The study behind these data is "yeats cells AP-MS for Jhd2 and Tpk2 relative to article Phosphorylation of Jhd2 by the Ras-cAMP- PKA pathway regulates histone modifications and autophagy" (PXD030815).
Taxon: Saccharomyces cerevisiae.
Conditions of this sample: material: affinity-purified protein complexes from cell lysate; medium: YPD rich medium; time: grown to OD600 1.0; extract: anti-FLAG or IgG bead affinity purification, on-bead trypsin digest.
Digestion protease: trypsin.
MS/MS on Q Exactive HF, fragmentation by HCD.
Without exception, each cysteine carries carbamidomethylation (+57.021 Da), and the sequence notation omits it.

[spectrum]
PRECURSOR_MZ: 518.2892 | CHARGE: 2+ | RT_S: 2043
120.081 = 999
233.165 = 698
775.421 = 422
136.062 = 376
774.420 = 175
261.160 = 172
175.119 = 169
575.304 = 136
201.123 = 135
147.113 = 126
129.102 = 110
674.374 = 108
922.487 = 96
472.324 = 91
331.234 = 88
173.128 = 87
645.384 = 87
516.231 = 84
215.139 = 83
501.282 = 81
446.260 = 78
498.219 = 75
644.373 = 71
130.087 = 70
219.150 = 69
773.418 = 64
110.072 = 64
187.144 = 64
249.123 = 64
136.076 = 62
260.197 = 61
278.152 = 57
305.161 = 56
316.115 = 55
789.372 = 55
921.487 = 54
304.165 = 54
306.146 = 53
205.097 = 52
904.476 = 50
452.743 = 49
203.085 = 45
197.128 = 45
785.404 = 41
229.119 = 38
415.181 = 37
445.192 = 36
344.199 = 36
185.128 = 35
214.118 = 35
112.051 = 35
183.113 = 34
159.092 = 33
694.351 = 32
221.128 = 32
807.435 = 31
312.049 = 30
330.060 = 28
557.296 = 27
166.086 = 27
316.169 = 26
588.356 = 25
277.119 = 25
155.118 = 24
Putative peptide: LFTVEDAIK (prob. 0.99)
Modified residues: none
Elemental formula: C48H78N10O15
Share of listed intensity explained: 61%
Source protein: Ketol-acid reductoisomerase, mitochondrial (ILV5, P06168)
Precursor neutral mass: 1034.564 Da
Residues whose order the peaks leave open: none
Peak identities: 120.08 Imm-F | 129.10 y1-H2O | 130.09 y1-NH3 | 147.11 y1 | 173.13 int TV-CO | 183.11 int TV-H2O | 185.13 int AI | 201.12 int TV | 221.13 int FT-CO | 229.12 int VE | 233.17 a2 | 249.12 int FT | 260.20 y2 | 261.16 b2 | 316.12 int EDA | 331.23 y3 | 344.20 b3-H2O | 415.18 int VEDA | 445.19 int TVED | 446.26 y4 | 452.74 y8-H2O^2+ | 557.30 y5-H2O | 575.30 y5 | 674.37 y6 | 775.42 y7 | 904.48 y8-H2O | 922.49 y8